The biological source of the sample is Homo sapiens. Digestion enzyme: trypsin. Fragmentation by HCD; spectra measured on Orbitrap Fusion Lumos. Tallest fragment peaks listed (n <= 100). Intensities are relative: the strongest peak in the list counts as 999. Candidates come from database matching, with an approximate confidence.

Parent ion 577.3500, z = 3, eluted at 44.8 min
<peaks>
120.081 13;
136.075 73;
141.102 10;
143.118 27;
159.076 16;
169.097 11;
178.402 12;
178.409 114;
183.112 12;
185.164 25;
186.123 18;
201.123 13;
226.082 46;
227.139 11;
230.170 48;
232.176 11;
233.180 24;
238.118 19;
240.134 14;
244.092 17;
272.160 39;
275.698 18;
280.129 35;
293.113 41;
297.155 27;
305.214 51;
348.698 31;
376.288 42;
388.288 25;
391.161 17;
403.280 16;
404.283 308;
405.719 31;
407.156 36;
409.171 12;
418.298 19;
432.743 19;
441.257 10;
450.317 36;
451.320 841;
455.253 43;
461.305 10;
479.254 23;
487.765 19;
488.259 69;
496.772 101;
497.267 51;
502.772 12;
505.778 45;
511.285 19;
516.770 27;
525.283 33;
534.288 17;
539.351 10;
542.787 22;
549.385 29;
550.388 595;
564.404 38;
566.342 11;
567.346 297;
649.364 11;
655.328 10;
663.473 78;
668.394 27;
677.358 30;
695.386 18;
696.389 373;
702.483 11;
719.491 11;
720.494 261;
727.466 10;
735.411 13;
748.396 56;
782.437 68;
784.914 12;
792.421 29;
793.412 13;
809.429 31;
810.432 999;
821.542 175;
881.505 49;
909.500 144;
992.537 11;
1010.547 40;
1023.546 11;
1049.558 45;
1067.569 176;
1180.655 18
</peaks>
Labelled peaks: 136.075 imm Y | 159.076 int TG | 183.112 int VT-H2O | 201.123 int VT | 226.082 int EN-H2O | 244.092 int EN | 272.160 int TGL | 275.698 y2++ | 293.113 int YE | 305.214 intact tag | 376.288 a1 | 404.283 b1 | 407.156 int YEN | 451.320 y1 | 539.351 a2 | 550.388 y2 | 567.346 b2 | 663.473 y3 | 668.394 a3 | 696.389 b3 | 702.483 y4-H2O | 720.494 y4 | 782.437 a4 | 792.421 b4-H2O | 793.412 b4-NH3 | 810.432 b4 | 821.542 y5 | 881.505 a5 | 909.500 b5 | 992.537 b6-H2O | 1010.547 b6 | 1049.558 b7-H2O | 1067.569 b7 | 1180.655 b8
Matches:
- (+304.21)-VYENVTGLVK(+304.21) | 99%
Modifications: a TMTpro tag on the N-terminus and a TMTpro tag on K10
Elemental formula: C67[13C]14H134N14[15N]4O22
Monoisotopic mass: 1729.0271 Da
Matched intensity: 78%
Protein: Focal adhesion kinase 1 (PTK2, Q05397)
Position in protein: 924-933
Residues the ladder does not order: none